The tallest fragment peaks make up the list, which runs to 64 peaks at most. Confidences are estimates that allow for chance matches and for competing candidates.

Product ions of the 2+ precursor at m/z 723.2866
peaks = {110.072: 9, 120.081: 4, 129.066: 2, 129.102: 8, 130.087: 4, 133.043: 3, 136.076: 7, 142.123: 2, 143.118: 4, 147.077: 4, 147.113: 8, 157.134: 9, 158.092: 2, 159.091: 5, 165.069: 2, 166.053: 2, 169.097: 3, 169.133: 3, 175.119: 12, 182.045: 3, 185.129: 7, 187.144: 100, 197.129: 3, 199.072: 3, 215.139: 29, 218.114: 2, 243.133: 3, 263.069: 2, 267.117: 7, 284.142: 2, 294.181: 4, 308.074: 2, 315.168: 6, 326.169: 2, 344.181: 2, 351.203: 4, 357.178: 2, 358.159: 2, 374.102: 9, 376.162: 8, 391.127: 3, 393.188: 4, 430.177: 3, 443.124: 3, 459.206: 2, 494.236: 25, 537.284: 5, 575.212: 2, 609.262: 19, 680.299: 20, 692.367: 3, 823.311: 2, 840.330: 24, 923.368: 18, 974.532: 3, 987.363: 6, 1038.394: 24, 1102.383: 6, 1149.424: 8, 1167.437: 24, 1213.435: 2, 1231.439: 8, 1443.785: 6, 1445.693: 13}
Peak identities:
175.119  y1 +R
393.188  y2 +W[Dioxidation]
494.236  y3 +T
609.262  y4 +D
680.299  y5 +A
840.330  y6 +C[Carbamidomethyl]
987.363  y7 +M[Oxidation]
1102.383  y8 +D
1231.439  y9 +E
215.139  b2 +TL
344.181  b3 +E
459.206  b4 +D
158.092  y1-NH3
376.162  y2-NH3
823.311  y6-NH3
923.368  y7-CH4SO
1038.394  y8-CH4SO
1167.437  y9-CH4SO
1213.435  y9-H2O
197.129  b2-H2O
326.169  b3-H2O
187.144  a2
243.133  int. LE
263.069  int. DM[Oxidation]
308.074  int. M[Oxidation]C[Carbamidomethyl]
358.159  int. LED
133.043  C(cam) immonium
159.091  W immonium
Best candidate: TLEDM[Oxidation]C[Carbamidomethyl]ADTW[Dioxidation]R
ID confidence: 90%
Also possible: none found
Modified residues: oxidation on M5, carbamidomethylation on C6 and dioxidation on W10; Formula: C57H88N16O24S2; Monoisotopic mass: 1444.5599 Da; Matched intensity: 68%; Cleavages seen: 9 of 10; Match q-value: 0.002; Neutral mass: 1444.559 Da

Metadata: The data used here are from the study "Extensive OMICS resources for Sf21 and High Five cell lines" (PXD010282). The study covers Spodoptera frugiperda and Trichoplusia ni. Sample details: strain: Sf21; material: cells; extract: tryptic peptides, high pH reversed-phase prefractionated; method: MaxQuant Andromeda peak list, HCD FTMS. Digested with trypsin. Fragment peaks have been charge-reduced to 1+ wherever their charge could be determined.